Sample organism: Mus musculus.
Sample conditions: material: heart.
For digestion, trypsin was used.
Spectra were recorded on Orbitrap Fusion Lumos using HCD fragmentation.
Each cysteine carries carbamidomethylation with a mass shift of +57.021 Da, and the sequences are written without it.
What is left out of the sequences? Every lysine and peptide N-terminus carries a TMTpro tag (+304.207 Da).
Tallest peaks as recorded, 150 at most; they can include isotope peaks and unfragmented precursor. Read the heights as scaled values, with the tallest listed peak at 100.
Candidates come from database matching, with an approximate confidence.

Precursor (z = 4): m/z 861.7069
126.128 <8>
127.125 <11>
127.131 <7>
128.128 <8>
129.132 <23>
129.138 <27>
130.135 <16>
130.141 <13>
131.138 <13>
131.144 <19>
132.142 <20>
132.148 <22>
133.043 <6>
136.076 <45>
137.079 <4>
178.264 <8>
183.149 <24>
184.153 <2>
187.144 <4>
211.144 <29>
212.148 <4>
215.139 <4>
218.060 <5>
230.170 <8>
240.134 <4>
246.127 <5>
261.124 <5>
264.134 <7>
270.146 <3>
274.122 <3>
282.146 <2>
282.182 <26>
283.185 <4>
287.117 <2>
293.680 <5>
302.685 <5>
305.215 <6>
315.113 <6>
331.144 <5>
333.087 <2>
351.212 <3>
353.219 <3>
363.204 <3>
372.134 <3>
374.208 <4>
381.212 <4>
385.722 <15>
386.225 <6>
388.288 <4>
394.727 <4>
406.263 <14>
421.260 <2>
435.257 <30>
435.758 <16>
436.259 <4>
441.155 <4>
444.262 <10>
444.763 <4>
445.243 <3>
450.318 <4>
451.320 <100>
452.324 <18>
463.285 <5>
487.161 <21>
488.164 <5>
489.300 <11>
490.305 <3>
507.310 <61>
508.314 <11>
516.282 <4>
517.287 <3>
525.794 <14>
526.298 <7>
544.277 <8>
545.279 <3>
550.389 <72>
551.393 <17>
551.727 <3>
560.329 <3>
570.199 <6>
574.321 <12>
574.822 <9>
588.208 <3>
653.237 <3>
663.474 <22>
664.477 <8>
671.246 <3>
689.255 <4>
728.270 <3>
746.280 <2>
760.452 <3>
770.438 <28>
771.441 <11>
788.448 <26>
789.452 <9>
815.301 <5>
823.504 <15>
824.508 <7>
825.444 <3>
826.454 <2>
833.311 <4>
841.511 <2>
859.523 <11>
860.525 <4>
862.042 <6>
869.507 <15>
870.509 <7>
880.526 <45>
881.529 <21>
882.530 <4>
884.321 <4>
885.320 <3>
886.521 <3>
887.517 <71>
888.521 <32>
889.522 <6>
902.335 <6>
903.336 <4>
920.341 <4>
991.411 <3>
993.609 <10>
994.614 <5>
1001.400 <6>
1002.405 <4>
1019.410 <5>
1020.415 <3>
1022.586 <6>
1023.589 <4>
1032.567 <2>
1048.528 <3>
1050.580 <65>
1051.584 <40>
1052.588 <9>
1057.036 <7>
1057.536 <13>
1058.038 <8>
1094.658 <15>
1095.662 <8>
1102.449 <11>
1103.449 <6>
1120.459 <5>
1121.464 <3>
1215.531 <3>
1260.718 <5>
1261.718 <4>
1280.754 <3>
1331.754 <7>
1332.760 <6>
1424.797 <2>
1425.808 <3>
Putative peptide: TTPPSVYPLAPGCGDTTGSSVTLGCLVK (very strong, 99%)
Formula: C138[13C]14H249N33[15N]4O48S2
Mass error: +0.3 ppm
Matched intensity: 80%
Cleavages seen: 15 of 27
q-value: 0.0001
Measured neutral mass: 3442.798 Da
Assignments:
m/z 451.320: y1
m/z 550.389: y2
m/z 663.474: y3
m/z 823.504: y4
m/z 880.526: y5
m/z 993.609: y6
m/z 1094.658: y7
m/z 1280.754: y9
m/z 1057.036: y18++
m/z 406.263: b1
m/z 507.310: b2
m/z 788.448: b5
m/z 887.517: b6
m/z 1050.580: b7
m/z 1260.718: b9
m/z 1331.754: b10
m/z 1048.528: y18-NH3++
m/z 489.300: b2-H2O
m/z 770.438: b5-H2O
m/z 869.507: b6-H2O
m/z 1032.567: b7-H2O
m/z 760.452: a5
m/z 859.523: a6
m/z 1022.586: a7
m/z 183.149: int PL-CO
m/z 187.144: int TL-CO
m/z 211.144: int PL
m/z 215.139: int TL
m/z 218.060: int GC
m/z 246.127: int CL-CO
m/z 261.124: int YP
m/z 264.134: int PPS-H2O
m/z 274.122: int CL
m/z 282.146: int PPS
m/z 282.182: int PLA
m/z 315.113: int PGC
m/z 331.144: int LGC
m/z 333.087: int CGD
m/z 372.134: int PGCG
m/z 374.208: int YPL
m/z 381.212: int PPSV
m/z 436.259: int PLAPG
m/z 445.243: int YPLA
m/z 487.161: int PGCGD
m/z 544.277: int PPSVY
m/z 588.208: int PGCGDT
m/z 133.043: imm C(cam)
m/z 136.076: imm Y
m/z 305.215: cleaved tag
m/z 126.128: reporter ion
m/z 127.125: reporter ion
m/z 127.131: reporter ion
m/z 128.128: reporter ion
m/z 129.132: reporter ion
m/z 129.138: reporter ion
m/z 130.135: reporter ion
m/z 130.141: reporter ion
m/z 131.138: reporter ion
m/z 131.144: reporter ion
m/z 132.142: reporter ion
m/z 132.148: reporter ion
m/z 137.079: imm Y isotope
m/z 184.153: int PL-CO isotope
m/z 212.148: int PL isotope
m/z 283.185: int PLA isotope
m/z 452.324: y1 isotope
m/z 488.164: int PGCGD isotope
m/z 490.305: b2-H2O isotope
m/z 508.314: b2 isotope
m/z 545.279: int PPSVY isotope
m/z 551.393: y2 isotope
m/z 664.477: y3 isotope
m/z 771.441: b5-H2O isotope
m/z 789.452: b5 isotope
m/z 824.508: y4 isotope
m/z 860.525: a6 isotope
m/z 870.509: b6-H2O isotope
m/z 881.529: y5 isotope
m/z 882.530: y5 2nd isotope
m/z 888.521: b6 isotope
m/z 889.522: b6 2nd isotope
m/z 994.614: y6 isotope
m/z 1023.589: a7 isotope
m/z 1051.584: b7 isotope
m/z 1052.588: b7 2nd isotope
m/z 1057.536: y18++ isotope
m/z 1058.038: y18++ 2nd isotope
m/z 1095.662: y7 isotope
m/z 1261.718: b9 isotope
m/z 1332.760: b10 isotope